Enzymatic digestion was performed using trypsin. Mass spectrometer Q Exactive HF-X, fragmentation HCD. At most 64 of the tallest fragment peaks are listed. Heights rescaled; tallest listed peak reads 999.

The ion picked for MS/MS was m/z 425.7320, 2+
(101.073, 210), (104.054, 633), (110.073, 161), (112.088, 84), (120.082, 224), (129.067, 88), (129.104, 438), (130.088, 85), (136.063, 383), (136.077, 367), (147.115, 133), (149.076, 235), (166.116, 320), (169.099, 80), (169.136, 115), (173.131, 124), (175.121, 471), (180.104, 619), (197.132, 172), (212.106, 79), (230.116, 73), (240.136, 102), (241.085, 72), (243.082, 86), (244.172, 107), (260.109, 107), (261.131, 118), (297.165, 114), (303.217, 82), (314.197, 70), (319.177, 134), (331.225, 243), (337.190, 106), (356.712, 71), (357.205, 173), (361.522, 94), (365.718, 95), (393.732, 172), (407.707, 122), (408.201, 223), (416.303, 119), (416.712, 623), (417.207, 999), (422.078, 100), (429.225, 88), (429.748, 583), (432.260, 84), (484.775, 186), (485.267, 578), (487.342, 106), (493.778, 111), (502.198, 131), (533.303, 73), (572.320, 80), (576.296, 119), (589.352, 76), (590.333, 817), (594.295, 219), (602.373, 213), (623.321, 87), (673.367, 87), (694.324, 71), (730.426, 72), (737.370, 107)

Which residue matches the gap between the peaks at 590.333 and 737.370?
The gap is 147.037, which matches methionine (M) with oxidation, residue mass 147.035.

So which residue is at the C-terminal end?
Arginine [R].

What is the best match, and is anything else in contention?
LM[Oxidation]GTISGR - almost certain, 99%

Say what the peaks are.
104.054 -> imm(M), 112.088 -> imm(R-NH3), 175.121 -> y1, 197.132 -> b2-CH4SO, 261.131 -> b2, 319.177 -> y3, 393.732 -> precursor-CH4SO++, 432.260 -> y4, 572.320 -> y6-H2O, 590.333 -> y6, 673.367 -> y7-CH4SO, 737.370 -> y7

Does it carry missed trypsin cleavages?
None present.

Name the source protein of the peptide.
DUF1810 family protein (KII88_08590, A0AB35G1K8, Leuconostoc gelidum), residues 84 to 91.

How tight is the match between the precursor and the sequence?
Expected m/z 425.7262; deviation +13.6 ppm.